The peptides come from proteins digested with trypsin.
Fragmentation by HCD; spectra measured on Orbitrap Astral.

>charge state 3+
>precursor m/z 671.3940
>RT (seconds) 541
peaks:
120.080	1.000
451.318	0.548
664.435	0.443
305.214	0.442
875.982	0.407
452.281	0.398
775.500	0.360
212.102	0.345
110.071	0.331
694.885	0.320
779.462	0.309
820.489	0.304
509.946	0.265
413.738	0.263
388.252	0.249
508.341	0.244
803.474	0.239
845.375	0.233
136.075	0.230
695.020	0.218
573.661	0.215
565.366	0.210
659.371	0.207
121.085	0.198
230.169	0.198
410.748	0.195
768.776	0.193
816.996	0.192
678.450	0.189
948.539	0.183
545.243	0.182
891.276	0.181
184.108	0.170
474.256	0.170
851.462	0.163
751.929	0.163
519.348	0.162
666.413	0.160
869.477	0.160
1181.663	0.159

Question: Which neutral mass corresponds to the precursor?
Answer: 2011.160 Da, i.e. (m/z − 1.00728) × 3.

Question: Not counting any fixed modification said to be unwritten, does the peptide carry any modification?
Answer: Yes: a TMTpro tag on the N-terminus and a TMTpro tag on K12.

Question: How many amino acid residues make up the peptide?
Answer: Its length is 12 residues.

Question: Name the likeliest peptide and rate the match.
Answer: [TMTpro]-FIVDQTQTPNLK[TMTpro]
Chance of being right: 99%
Also possible: none

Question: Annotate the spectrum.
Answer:
| m/z | ion |
|---|---|
| 120.080 | imm(F) |
| 121.085 | imm(F) iso1 |
| 305.214 | intact tag |
| 388.252 | y4++ |
| 451.318 | y1 |
| 452.281 | b1 |
| 565.366 | b2 |
| 664.435 | b3 |
| 678.450 | y3 |
| 775.500 | y4 |
| 779.462 | b4 |

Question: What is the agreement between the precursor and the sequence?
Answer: Theoretical m/z 671.3939; mass error +0.1 ppm.

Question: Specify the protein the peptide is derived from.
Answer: CLIP-associating protein 1 (CLASP1, Q7Z460), residues 982 to 993.